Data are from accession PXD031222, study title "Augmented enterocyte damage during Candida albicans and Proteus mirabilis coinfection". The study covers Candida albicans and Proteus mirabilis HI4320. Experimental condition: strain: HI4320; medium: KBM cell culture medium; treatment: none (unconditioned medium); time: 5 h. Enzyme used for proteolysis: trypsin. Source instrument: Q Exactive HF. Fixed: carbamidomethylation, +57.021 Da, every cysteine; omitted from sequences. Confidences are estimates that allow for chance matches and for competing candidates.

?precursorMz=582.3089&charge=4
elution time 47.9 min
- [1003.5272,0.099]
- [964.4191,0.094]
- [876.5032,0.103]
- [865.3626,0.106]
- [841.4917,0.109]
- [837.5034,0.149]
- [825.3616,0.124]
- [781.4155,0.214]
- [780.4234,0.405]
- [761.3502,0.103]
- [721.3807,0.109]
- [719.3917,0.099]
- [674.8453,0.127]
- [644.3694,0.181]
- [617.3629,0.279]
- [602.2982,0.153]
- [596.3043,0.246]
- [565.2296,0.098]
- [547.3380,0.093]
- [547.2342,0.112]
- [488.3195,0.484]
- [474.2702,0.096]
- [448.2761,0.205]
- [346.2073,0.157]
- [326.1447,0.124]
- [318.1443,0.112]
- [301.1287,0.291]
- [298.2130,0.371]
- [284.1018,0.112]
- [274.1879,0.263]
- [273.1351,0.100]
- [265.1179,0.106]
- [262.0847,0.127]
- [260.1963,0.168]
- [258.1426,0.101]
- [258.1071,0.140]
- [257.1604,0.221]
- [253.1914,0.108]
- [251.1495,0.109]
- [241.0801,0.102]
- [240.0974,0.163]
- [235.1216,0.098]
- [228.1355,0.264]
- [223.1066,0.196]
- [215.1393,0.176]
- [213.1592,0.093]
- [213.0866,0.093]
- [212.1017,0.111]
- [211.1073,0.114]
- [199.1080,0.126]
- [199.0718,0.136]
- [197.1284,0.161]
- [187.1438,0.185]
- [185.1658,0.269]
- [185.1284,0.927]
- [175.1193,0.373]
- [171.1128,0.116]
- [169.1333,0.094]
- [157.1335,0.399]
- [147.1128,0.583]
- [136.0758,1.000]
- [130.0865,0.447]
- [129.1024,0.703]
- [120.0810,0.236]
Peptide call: QEQGKPVVHLTLTNGQSYAQK
Confidence: probable
Mods: none
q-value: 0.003
Precursor neutral mass: 2325.206 Da
Order not shown by the fragments: Q1-E2, Q3-V7, V8-H9, L10-Q16, S17-Y18, A19-Q20
Peak identities: 147.11 (y1), 346.21 (y3), 596.30 (y5), 780.42 (y14++), 258.11 (b2), 1003.53 (b9), 129.10 (y1-H2O), 130.09 (y1-NH3), 257.16 (y2-H2O), 258.14 (y2-NH3), 240.10 (b2-H2O), 241.08 (b2-NH3), 136.08 (imm. Y)